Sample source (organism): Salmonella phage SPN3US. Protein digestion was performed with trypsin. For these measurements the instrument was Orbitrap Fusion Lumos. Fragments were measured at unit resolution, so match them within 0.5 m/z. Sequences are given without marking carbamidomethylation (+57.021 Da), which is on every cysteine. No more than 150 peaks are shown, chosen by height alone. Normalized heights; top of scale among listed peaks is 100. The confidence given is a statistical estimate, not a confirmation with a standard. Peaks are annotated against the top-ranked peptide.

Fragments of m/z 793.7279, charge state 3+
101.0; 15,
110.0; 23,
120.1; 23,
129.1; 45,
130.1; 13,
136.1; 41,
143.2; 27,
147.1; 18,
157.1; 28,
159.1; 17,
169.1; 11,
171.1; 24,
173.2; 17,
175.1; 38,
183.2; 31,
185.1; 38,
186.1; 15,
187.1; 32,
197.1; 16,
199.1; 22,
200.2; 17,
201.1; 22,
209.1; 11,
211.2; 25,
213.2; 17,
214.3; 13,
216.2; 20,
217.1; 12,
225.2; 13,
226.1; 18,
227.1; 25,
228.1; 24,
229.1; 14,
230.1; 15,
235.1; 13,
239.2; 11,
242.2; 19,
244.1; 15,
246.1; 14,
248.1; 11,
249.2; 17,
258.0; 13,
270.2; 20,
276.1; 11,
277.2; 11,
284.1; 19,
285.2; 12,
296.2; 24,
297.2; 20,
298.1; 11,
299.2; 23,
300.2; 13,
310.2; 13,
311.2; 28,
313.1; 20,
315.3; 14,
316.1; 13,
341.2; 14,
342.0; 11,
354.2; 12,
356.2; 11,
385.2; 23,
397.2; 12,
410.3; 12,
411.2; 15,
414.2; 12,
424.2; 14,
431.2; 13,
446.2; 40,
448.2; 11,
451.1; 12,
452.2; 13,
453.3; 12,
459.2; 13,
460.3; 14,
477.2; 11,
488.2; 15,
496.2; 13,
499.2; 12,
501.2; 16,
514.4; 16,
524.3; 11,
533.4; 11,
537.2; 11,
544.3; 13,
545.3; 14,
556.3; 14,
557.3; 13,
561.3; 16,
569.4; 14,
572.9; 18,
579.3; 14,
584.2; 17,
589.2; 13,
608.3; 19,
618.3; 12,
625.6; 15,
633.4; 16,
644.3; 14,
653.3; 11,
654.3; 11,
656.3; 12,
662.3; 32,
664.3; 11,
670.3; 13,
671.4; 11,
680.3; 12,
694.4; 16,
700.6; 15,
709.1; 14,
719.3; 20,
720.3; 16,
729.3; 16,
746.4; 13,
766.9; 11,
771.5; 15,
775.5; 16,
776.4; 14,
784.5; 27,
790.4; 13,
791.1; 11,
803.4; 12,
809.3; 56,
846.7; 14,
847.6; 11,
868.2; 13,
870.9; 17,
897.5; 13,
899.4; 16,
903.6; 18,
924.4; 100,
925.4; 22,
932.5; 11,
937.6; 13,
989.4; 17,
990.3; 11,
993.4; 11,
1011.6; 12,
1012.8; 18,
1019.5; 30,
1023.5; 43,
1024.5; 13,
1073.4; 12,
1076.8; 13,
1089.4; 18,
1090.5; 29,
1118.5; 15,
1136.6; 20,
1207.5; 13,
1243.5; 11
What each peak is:
| m/z | ion |
|---|---|
| 120.1 | imm F |
| 157.1 | y1-H2O |
| 175.1 | y1 |
| 201.1 | b2 |
| 246.1 | y2 |
| 446.2 | y4 |
| 561.3 | y5 |
| 644.3 | b6 or y6-H2O |
| 662.3 | y6 |
| 746.4 | y14++ |
| 809.3 | y7 |
| 924.4 | y8 |
| 925.4 | y8 isotope |
| 1023.5 | y9 |
| 1024.5 | y9 isotope |
| 1073.4 | b10 |
| 1118.5 | y10-H2O |
| 1136.6 | y10 |
| 1207.5 | y11 |
| 1243.5 | b12 |
First choice: LSQGEEEDKGVALVDFTDTVAR [0.99]
Mods: none; Elemental formula: C101H163N27O39; Monoisotopic mass: 2378.1601 Da; Precursor error: +0.7 ppm; Intensity explained: 21%; Cleavages seen: 13 of 21; Organism: Salmonella phage; Precursor neutral mass: 2378.162 Da